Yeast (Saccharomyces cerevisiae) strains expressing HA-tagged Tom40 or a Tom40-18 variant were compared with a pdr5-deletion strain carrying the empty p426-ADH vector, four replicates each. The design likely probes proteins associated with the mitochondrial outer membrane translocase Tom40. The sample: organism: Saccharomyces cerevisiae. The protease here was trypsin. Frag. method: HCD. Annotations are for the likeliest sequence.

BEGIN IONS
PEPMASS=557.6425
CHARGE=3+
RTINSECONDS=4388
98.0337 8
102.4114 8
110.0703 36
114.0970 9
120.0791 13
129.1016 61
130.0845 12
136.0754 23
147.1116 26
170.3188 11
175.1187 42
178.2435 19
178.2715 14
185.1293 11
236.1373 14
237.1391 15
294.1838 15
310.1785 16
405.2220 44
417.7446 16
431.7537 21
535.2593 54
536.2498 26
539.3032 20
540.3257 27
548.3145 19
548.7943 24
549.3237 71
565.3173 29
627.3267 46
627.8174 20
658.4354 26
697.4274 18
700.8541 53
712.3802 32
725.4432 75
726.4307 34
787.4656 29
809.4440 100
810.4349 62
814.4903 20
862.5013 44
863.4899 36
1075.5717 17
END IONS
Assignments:
175.1187: y1 +R
565.3173: y4 +NIY
712.3802: y5 +F
809.4440: y6 +P
405.2220: y6++
725.4432: b7
862.5013: b8 +H
431.7537: b8++
110.0703: imm(H)
120.0791: imm(F)
136.0754: imm(Y)
First choice: VARPTSLHPFNIYR
Certainty: 0.90
Other candidates: none found
Formula: C77H119N23O19 | Calculated mass: 1669.9053 Da | Intensity explained: 35% | Cleavages seen: 5 of 13 | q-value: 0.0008 | Precursor neutral mass: 1669.906 Da | Residues whose order the peaks leave open: V1-L7, N11-Y13